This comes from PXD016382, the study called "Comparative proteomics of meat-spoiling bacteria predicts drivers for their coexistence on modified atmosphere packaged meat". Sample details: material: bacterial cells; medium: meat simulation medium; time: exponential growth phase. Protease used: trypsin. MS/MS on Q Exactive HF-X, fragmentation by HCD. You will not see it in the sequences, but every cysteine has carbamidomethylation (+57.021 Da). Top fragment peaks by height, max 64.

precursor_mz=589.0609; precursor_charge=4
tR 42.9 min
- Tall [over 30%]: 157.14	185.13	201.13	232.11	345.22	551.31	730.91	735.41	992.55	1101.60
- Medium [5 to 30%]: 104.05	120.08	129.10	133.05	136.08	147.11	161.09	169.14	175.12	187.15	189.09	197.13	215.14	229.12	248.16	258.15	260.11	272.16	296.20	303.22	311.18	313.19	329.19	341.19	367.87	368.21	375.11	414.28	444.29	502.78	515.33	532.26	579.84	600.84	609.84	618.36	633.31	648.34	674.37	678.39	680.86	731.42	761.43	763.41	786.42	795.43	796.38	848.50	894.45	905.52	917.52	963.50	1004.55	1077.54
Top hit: TSSKPYVMVCVPSGVTEVEKR
Est. probability: 99%
Chemical formula: C101H169N27O33S2; Monoisotopic mass: 2352.1818 Da; Precursor error: +13.9 ppm; Explained intensity: 28%; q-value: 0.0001; Species: Carnobacterium divergens; Measured neutral mass: 2352.214 Da
Ions assigned: 104.05 = imm. M | 133.05 = imm. C(cam) | 136.08 = imm. Y | 161.09 = a_2 | 175.12 = y_1 | 189.09 = b_2 | 258.15 = internal-GVT | 303.22 = y_2 | 313.19 = internal-SKP | 341.19 = internal-VPSG | 367.87 = y_10^3 | 368.21 = y_10^3 isotope | 502.78 = y_9^2 | 551.31 = y_10^2 | 600.84 = y_11^2 | 680.86 = y_12^2 | 761.43 = y_6 | 763.41 = b_7 | 894.45 = b_8 | 917.52 = y_8 | 1004.55 = y_9 | 1101.60 = y_10
Likely co-fragmented peptide: ALSGLGYAVPTK/2 at m/z 588.84, with 147.11 = y_1 | 185.13 = b_2 | 248.16 = y_2 | 272.16 = b_3 | 329.19 = b_4 | 345.22 = y_3 | 444.29 = y_4 | 515.33 = y_5 | 678.39 = y_6 | 735.41 = y_7 | 848.50 = y_8 | 905.52 = y_9 | 992.55 = y_10